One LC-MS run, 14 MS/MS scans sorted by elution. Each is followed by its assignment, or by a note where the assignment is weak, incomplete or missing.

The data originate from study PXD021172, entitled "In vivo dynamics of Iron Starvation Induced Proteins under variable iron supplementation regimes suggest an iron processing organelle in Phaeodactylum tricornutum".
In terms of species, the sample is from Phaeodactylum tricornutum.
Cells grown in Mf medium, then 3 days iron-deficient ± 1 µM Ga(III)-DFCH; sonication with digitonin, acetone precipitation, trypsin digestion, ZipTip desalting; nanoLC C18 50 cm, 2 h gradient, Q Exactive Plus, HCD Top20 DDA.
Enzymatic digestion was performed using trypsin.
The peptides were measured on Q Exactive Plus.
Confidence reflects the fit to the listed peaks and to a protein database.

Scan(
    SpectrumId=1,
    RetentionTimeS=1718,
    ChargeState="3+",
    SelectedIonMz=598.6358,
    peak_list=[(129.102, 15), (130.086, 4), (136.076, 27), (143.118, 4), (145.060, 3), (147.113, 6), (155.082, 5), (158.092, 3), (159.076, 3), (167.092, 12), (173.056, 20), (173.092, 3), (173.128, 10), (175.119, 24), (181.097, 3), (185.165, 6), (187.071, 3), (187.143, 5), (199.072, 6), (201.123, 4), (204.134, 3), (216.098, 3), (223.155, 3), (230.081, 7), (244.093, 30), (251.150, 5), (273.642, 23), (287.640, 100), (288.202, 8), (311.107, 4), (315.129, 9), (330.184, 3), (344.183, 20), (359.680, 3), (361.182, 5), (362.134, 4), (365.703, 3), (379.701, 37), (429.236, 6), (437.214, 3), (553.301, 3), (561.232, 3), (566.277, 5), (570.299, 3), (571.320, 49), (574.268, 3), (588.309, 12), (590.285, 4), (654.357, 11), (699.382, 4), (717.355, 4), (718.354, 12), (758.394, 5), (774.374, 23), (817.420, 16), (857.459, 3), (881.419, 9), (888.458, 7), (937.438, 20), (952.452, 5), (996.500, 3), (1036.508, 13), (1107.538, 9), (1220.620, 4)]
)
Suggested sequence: HLE[+57.0215]HIAVYGEGNELR
Confidence: toss-up
Next best: HLEH[+57.0215]IAVYGEGNELR - long shot
The peaks do not settle the modification site.
Marked peaks (first sequence):
m/z 287.640: b4++
m/z 379.701: b6++
m/z 244.093: internal NE
m/z 136.076: immonium Y
m/z 175.119: y1
m/z 774.374: y7
m/z 937.438: y8
m/z 344.183: b5++
m/z 1036.508: y9
m/z 588.309: y5
m/z 1107.538: y10
m/z 288.202: y2
m/z 429.236: b7++
m/z 758.394: b6
m/z 251.150: b2
m/z 717.355: y6
m/z 1220.620: y11
m/z 159.076: internal GE-CO
m/z 857.459: b7
m/z 158.092: y1-NH3
m/z 187.071: internal GE
m/z 437.214: b3
m/z 570.299: y5-H2O
m/z 216.098: internal NE-CO
m/z 223.155: a2
m/z 574.268: b4

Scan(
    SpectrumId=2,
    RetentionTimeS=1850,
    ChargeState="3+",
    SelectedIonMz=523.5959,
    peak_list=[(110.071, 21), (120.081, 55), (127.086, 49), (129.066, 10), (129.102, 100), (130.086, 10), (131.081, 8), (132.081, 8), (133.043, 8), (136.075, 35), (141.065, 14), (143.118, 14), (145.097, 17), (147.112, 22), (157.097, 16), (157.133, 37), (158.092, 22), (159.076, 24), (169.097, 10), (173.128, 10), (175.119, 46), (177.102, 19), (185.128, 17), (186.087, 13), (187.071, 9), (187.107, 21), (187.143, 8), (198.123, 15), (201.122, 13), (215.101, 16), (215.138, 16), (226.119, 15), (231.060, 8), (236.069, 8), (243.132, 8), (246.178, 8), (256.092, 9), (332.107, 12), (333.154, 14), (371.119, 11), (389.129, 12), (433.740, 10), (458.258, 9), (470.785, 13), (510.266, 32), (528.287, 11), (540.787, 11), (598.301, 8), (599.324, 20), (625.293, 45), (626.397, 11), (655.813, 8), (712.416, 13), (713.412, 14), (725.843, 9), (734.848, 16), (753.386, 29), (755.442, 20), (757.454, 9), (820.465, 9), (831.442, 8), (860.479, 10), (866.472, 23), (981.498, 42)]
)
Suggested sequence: VGTDDVDLKDTAYR isolated at M+1
Confidence: very likely
Order not fixed by the main ion series: T11-Y13
Marked peaks:
m/z 129.102: a2
m/z 175.119: y1
m/z 625.293: y5
m/z 981.498: y8
m/z 136.075: immonium Y
m/z 510.266: y4
m/z 753.386: y6
m/z 866.472: y7
m/z 158.092: y1-NH3
m/z 734.848: y13++
m/z 157.097: b2
m/z 389.129: internal GTDD
m/z 332.107: internal TDD
m/z 540.787: y9++
m/z 433.740: y7++
m/z 725.843: y13-H2O++
m/z 458.258: internal LKDT
m/z 655.813: y11++
m/z 598.301: y10++

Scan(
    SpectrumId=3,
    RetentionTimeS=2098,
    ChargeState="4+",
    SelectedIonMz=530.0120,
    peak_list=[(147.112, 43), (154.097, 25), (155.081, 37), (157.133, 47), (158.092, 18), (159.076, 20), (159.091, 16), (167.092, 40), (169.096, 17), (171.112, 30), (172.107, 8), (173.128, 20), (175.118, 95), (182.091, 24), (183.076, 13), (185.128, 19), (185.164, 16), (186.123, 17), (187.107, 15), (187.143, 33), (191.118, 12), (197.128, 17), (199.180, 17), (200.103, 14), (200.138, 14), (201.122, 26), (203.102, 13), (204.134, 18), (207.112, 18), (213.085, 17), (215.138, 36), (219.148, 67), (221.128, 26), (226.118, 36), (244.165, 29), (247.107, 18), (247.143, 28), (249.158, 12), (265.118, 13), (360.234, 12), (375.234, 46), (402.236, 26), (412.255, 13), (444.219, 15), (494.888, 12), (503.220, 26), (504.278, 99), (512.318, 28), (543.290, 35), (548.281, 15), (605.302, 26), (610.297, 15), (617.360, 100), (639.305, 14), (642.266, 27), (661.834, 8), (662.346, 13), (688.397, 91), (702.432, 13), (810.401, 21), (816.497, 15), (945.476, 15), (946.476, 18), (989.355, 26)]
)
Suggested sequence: QALTENH[+57.0215]GDYDKAIESLR
Confidence: long shot
Next best: QALTENHGD[+57.0215]YDKAIESLR - long shot; QALTENHGDYD[+57.0215]KAIESLR - long shot
The peaks do not settle the modification site.
Marked peaks (first sequence):
m/z 617.360: y5
m/z 504.278: y4
m/z 175.118: y1
m/z 688.397: y6
m/z 375.234: y3
m/z 642.266: b11-H2O++
m/z 605.302: y10++
m/z 503.220: b9-H2O++
m/z 182.091: b2-H2O
m/z 158.092: y1-NH3
m/z 816.497: y7
m/z 639.305: b6-H2O
m/z 200.103: b2
m/z 183.076: b2-NH3
m/z 172.107: a2

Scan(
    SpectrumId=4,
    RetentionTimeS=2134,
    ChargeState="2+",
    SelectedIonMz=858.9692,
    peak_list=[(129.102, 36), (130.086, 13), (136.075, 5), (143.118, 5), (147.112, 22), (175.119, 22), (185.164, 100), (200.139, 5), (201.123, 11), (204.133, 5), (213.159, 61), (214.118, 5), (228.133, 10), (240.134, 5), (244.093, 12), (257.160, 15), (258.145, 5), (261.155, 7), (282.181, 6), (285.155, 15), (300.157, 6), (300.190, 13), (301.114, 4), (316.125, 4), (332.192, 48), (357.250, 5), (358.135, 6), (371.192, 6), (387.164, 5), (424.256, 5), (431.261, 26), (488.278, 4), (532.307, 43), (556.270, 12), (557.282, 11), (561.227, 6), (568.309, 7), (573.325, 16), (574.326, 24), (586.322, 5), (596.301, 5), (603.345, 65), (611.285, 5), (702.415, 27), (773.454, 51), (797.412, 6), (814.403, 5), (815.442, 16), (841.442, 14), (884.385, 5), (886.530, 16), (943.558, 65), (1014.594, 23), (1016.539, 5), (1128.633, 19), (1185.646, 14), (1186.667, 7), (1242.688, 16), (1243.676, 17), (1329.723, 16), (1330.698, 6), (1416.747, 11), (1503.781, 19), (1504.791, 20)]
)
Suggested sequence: VISSSGGNAGLAVATVGQK isolated at M+1
Confidence: near certain
Order not fixed by the main ion series: V1-I2, G17-Q18
Marked peaks:
m/z 185.164: a2
m/z 943.558: y10
m/z 603.345: y6
m/z 213.159: b2
m/z 773.454: y8
m/z 332.192: y3
m/z 532.307: y5
m/z 129.102: y1-H2O
m/z 702.415: y7
m/z 431.261: y4
m/z 1014.594: y11
m/z 147.112: y1
m/z 1504.791: y17 isotope
m/z 1128.633: y12
m/z 1503.781: y17
m/z 1242.688: y14
m/z 886.530: y9
m/z 1329.723: y15
m/z 285.155: internal VGQ
m/z 257.160: y2-H2O
m/z 1185.646: y13
m/z 130.086: y1-NH3
m/z 300.190: b3
m/z 201.123: internal IS
m/z 1416.747: y16
m/z 282.181: b3-H2O
m/z 258.145: y2-NH3
m/z 586.322: y6-NH3
m/z 316.125: internal SGGN

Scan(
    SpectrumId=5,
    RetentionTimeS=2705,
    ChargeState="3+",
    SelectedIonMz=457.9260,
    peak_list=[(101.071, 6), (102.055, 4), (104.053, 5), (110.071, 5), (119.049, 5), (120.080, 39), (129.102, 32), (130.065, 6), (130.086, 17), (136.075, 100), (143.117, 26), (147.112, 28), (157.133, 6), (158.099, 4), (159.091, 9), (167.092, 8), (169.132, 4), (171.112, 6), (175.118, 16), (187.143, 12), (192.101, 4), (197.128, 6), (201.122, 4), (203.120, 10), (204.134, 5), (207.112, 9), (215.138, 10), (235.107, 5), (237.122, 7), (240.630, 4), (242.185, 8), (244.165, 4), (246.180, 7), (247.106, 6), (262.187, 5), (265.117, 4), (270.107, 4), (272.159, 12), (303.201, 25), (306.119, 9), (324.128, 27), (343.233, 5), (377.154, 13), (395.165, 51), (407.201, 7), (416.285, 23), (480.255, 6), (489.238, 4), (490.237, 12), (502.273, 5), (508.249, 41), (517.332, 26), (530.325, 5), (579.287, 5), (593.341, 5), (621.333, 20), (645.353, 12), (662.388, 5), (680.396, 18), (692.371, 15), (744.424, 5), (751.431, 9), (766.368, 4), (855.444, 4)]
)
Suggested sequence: [+57.0215]-EHALLAYTLGVK
Confidence: toss-up
Next best: EH[+57.0215]ALLAYTLGVK - long shot; E[+57.0215]HALLAYTLGVK - long shot
The peaks do not settle the modification site.
Marked peaks (first sequence):
m/z 136.075: immonium Y
m/z 395.165: b3
m/z 508.249: b4
m/z 129.102: y1-H2O
m/z 147.112: y1
m/z 324.128: b2
m/z 143.117: internal LG-CO
m/z 517.332: y5
m/z 303.201: y3
m/z 416.285: y4
m/z 621.333: b5
m/z 680.396: y6
m/z 130.086: y1-NH3
m/z 692.371: b6
m/z 377.154: b3-H2O
m/z 187.143: internal TL-CO
m/z 490.237: b4-H2O
m/z 272.159: internal TLG
m/z 215.138: internal TL
m/z 306.119: b2-H2O
m/z 207.112: internal AY-CO
m/z 751.431: y7
m/z 246.180: y2
m/z 237.122: internal YT-CO
m/z 197.128: internal TL-H2O
m/z 247.106: internal YT-H2O
m/z 480.255: a4
m/z 171.112: internal LG
m/z 110.071: immonium H
m/z 235.107: internal AY
m/z 662.388: y6-H2O
m/z 593.341: a5
m/z 265.117: internal YT
m/z 102.055: immonium E

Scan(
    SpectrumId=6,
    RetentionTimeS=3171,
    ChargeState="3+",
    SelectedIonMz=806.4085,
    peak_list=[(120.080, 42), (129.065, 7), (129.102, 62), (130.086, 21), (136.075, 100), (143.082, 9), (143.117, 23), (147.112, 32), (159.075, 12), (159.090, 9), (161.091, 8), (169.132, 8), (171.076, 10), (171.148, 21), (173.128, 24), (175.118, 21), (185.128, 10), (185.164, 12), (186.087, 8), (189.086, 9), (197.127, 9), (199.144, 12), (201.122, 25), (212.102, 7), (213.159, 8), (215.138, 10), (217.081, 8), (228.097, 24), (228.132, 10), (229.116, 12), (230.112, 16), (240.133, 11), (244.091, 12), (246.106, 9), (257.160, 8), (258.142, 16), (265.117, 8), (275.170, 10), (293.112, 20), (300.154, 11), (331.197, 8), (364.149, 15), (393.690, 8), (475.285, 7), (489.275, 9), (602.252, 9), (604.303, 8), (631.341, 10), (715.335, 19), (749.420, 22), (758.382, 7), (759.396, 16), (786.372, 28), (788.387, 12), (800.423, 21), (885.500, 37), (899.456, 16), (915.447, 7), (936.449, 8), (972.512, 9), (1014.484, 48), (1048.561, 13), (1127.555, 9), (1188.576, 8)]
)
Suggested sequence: DGRDGTIALDLTSENVQDQIQK isolated at M+1
Confidence: near certain
Order not fixed by the main ion series: D1-T6, S13-E14, N15-V16, D18-I20
Marked peaks:
m/z 129.102: y1-H2O
m/z 1014.484: b10
m/z 147.112: y1
m/z 786.372: b8
m/z 130.086: y1-NH3
m/z 715.335: b7
m/z 258.142: y2-NH3
m/z 759.396: y6
m/z 899.456: b9
m/z 300.154: internal ALD
m/z 631.341: y5
m/z 275.170: y2
m/z 972.512: y8
m/z 602.252: b6
m/z 1127.555: b11
m/z 393.690: b8++
m/z 257.160: y2-H2O
m/z 1188.576: y10
m/z 758.382: a8

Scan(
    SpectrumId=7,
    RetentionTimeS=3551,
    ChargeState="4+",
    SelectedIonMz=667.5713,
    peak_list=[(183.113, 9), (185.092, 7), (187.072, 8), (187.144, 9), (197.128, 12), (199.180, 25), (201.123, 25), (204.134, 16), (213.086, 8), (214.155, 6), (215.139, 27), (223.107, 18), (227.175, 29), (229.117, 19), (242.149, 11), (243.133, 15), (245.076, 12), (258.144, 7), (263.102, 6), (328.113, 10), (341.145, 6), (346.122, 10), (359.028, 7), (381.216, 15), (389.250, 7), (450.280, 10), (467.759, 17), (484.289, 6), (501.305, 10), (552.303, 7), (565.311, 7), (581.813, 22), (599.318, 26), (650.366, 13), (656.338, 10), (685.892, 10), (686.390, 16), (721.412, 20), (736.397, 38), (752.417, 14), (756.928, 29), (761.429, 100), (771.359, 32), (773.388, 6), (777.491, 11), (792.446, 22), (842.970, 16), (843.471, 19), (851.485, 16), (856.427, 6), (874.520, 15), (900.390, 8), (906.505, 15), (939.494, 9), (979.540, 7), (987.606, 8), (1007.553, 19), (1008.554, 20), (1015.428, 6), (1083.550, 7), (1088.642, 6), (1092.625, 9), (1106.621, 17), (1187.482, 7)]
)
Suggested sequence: VRDLDGDEDDGFDETLIPVDFKR isolated at M+1
Confidence: near certain
Order not fixed by the main ion series: V1-L4, D10-G11, F12-E14, P18-V19, F21-R23
Marked peaks:
m/z 761.429: y6
m/z 771.359: b7
m/z 599.318: b5
m/z 874.520: y7
m/z 381.216: y6++
m/z 450.280: y3
m/z 656.338: b6
m/z 328.113: internal DET-H2O
m/z 346.122: internal DET
m/z 987.606: y8
m/z 900.390: b8
m/z 565.311: y4
m/z 1187.482: b11
m/z 484.289: b4
m/z 1088.642: y9
m/z 1015.428: b9

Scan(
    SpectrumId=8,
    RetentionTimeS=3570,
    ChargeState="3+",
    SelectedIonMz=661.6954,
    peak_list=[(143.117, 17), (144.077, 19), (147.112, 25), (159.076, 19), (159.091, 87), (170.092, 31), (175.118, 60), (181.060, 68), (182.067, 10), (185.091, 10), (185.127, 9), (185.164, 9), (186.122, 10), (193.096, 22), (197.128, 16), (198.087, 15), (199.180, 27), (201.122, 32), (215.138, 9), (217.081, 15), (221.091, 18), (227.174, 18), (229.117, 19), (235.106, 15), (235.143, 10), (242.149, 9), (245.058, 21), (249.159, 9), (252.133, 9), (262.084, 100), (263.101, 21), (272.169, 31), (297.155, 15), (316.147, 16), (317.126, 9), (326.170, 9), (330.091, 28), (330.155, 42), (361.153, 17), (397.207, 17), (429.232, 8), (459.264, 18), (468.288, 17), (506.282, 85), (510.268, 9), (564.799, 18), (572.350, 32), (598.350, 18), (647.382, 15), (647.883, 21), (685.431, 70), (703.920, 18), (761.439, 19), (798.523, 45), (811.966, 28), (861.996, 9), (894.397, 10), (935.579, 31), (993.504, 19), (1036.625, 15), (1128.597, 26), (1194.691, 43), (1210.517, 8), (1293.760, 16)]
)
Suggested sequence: unidentified

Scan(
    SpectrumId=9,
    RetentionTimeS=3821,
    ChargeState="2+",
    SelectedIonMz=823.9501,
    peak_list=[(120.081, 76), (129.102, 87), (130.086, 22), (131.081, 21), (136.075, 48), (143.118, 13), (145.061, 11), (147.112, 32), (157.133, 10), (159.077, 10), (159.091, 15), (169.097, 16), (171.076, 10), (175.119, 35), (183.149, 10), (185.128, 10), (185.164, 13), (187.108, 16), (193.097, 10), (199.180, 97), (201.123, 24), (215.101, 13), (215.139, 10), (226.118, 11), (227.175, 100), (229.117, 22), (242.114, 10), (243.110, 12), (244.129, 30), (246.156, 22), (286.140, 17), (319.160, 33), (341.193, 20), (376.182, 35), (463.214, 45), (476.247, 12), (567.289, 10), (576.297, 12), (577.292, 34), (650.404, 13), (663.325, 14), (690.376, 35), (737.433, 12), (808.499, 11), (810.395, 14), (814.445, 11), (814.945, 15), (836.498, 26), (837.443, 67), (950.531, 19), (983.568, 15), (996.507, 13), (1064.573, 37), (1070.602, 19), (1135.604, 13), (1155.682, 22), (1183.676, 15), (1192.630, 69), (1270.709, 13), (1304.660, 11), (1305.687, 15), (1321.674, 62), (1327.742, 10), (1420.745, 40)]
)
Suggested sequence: LIVEGANLFITTEAR
Confidence: very likely
Order not fixed by the main ion series: T12-E13
Marked peaks:
m/z 227.175: b2
m/z 199.180: a2
m/z 120.081: immonium F
m/z 1192.630: y11
m/z 837.443: y7
m/z 1321.674: y12
m/z 1420.745: y13
m/z 1064.573: y9
m/z 175.119: y1
m/z 690.376: y6
m/z 577.292: y5
m/z 201.123: internal VE-CO
m/z 229.117: internal VE
m/z 246.156: y2
m/z 950.531: y8
m/z 286.140: internal VEG
m/z 814.945: precursor-H2O++
m/z 1135.604: y10
m/z 243.110: internal GAN
m/z 476.247: y4
m/z 215.139: internal IT

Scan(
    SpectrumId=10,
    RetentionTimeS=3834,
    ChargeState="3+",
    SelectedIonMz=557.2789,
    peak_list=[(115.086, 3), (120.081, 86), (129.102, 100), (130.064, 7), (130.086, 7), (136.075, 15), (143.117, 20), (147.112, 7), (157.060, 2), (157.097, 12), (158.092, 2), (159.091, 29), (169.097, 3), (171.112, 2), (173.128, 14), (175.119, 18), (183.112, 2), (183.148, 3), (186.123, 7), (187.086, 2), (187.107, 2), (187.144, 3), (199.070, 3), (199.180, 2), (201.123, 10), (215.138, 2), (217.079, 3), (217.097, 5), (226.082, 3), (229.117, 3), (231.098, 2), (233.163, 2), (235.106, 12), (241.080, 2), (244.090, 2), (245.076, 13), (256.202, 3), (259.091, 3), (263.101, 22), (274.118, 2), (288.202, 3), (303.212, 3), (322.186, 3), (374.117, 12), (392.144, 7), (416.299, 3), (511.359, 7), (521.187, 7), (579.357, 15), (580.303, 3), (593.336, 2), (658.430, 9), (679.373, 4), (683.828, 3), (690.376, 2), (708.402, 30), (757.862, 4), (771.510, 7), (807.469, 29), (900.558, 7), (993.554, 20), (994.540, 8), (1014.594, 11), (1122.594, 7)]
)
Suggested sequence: no reliable match

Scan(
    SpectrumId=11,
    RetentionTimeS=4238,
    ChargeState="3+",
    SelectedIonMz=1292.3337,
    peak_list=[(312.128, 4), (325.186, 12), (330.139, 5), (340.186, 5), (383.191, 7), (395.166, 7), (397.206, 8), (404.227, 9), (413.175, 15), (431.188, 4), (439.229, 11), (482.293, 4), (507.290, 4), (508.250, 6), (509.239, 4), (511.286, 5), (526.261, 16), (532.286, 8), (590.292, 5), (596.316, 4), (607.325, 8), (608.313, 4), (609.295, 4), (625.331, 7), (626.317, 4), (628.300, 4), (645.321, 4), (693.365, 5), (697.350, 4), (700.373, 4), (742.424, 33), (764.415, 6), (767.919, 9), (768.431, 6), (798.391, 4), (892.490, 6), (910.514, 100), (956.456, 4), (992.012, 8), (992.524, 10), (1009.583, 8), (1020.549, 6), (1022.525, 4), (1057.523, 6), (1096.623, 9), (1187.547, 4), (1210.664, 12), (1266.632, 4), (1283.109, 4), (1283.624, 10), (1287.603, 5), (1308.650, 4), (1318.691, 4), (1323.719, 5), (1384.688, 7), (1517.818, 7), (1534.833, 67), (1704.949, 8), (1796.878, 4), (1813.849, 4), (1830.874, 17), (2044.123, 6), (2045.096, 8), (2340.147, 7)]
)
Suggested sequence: NNTTLTETSATADKPVADPEIGIPNLNSVPAPLGAWAK isolated at M+1
Confidence: very likely
Order not fixed by the main ion series: N1-T3, L5-T6, E7-D18, P19-I21, G22-I23, P24-N25, P30-A31, P32-L33, G34-A35, W36-K38
Marked peaks:
m/z 910.514: y9
m/z 1534.833: y15
m/z 742.424: y7
m/z 1830.874: b18
m/z 526.261: b5-H2O
m/z 413.175: b4-H2O
m/z 1210.664: y12
m/z 325.186: internal IPN
m/z 439.229: internal PNLN
m/z 767.919: y15++
m/z 1096.623: y11
m/z 404.227: y3
m/z 1009.583: y10
m/z 397.206: internal PEIG
m/z 1704.949: y17
m/z 532.286: y5
m/z 1517.818: y15-NH3
m/z 625.331: internal PNLNSV
m/z 383.191: internal PVAD
m/z 2340.147: b23
m/z 2044.123: y20
m/z 340.186: internal PEI
m/z 330.139: b3
m/z 1323.719: y13
m/z 1187.547: b12-H2O
m/z 312.128: b3-H2O
m/z 507.290: internal PAPLGA
m/z 596.316: internal PLGAWA
m/z 645.321: b6
m/z 431.188: b4
m/z 1813.849: b18-NH3
m/z 628.300: b6-NH3

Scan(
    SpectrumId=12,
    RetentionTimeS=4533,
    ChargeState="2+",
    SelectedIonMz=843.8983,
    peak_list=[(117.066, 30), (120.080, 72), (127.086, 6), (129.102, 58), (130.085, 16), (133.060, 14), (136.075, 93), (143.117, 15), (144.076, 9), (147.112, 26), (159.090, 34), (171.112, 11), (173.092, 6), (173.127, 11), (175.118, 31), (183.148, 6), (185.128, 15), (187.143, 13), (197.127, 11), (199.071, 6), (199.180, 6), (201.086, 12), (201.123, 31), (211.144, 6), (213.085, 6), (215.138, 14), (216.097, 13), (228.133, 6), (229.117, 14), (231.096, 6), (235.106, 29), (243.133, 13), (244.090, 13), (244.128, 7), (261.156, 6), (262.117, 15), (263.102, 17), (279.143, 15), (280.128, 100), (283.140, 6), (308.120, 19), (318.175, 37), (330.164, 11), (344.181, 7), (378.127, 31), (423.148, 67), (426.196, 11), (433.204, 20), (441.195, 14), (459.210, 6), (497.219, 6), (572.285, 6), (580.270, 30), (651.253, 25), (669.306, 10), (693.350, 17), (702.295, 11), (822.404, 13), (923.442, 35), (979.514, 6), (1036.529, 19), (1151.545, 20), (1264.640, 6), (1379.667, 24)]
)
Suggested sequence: [+57.0215]-SYDLDITEIFDGNK
Confidence: likely
Marked peaks:
m/z 280.128: a2
m/z 136.075: immonium Y
m/z 120.080: immonium F
m/z 423.148: b3
m/z 129.102: y1-H2O
m/z 318.175: y3
m/z 923.442: y8
m/z 201.123: internal DL-CO
m/z 117.066: a1
m/z 580.270: y5
m/z 235.106: internal FD-CO
m/z 147.112: y1
m/z 651.253: b5
m/z 1379.667: y12
m/z 1151.545: y10
m/z 433.204: y4
m/z 308.120: b2
m/z 1036.529: y9
m/z 693.350: y6
m/z 263.102: internal FD
m/z 130.085: y1-NH3
m/z 229.117: internal DL
m/z 215.138: internal IT
m/z 822.404: y7
m/z 243.133: internal EI
m/z 187.143: internal IT-CO
m/z 330.164: internal DIT
m/z 197.127: internal IT-H2O
m/z 344.181: internal ITE
m/z 244.128: y2-NH3
m/z 213.085: internal TE-H2O
m/z 261.156: y2
m/z 1264.640: y11
m/z 231.096: internal TE
m/z 459.210: internal DITE

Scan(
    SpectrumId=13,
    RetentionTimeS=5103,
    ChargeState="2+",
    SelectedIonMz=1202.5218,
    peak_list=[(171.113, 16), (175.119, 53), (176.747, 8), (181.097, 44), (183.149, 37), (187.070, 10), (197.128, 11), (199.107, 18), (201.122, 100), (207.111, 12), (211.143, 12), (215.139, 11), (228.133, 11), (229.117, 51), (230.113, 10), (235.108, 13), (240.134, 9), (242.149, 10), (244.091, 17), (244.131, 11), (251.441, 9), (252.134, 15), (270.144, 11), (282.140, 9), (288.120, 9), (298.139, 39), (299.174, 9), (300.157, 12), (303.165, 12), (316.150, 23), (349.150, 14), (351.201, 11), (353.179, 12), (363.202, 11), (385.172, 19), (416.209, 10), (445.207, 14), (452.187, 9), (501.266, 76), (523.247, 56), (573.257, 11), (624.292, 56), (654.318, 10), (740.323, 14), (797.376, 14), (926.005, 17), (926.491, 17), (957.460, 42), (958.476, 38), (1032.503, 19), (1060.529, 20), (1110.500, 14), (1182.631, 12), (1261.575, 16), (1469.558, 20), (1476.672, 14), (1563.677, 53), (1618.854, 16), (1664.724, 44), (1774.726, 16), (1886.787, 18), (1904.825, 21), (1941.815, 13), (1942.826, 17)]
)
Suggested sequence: DISFNYTSTDTSDFSVTPTANV, carrying a sodium ion in place of a proton (+21.982 Da) at an undetermined site
Confidence: toss-up
Marked peaks:
m/z 201.122: a2
m/z 501.266: y5
m/z 1563.677: y15
m/z 229.117: b2
m/z 1664.724: y16
m/z 298.139: b3-H2O
m/z 316.150: b3
m/z 1469.558: b13
m/z 1032.503: y10-H2O
m/z 1942.826: y18 isotope
m/z 252.134: internal PTA-H2O
m/z 349.150: internal SFN
m/z 740.323: b6
m/z 445.207: b4-H2O
m/z 1941.815: y18
m/z 300.157: internal TPT
m/z 303.165: y3
m/z 270.144: internal PTA

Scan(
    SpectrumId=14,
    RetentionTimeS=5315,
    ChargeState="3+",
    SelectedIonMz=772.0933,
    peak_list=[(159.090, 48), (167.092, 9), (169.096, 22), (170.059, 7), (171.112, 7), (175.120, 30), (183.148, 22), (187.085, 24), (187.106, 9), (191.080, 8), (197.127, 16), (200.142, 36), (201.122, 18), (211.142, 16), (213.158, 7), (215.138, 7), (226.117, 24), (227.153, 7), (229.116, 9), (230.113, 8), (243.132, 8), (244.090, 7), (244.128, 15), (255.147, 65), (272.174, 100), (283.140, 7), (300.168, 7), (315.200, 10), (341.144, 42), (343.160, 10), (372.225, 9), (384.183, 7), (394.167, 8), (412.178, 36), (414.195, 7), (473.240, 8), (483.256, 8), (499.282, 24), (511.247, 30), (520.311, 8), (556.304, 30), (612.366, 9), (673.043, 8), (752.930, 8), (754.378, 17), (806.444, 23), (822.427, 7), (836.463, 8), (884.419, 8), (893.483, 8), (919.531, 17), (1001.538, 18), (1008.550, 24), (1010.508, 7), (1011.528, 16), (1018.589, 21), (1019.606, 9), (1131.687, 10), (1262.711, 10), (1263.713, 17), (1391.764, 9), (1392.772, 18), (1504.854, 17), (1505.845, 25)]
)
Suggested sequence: WLPAGDAVLEMIVLH[+57.0215]LPSPAK
Confidence: very likely
Order not fixed by the main ion series: W1-L2, P3-V8, P17-S18, P19-K21
Marked peaks:
m/z 272.174: a2
m/z 159.090: immonium W
m/z 341.144: internal PAGD
m/z 412.178: internal PAGDA
m/z 511.247: internal PAGDAV
m/z 1505.845: y13 isotope
m/z 499.282: y5
m/z 226.117: internal PAG
m/z 806.444: y7
m/z 1018.589: y9
m/z 201.122: y2-NH3
m/z 919.531: y8
m/z 1504.854: y13
m/z 1131.687: y10
m/z 1262.711: y11
m/z 315.200: y3
m/z 343.160: internal GDAV
m/z 612.366: y6
m/z 1391.764: y12
m/z 752.930: y13++
m/z 473.240: internal VLEM
m/z 300.168: b2
m/z 244.090: internal AGD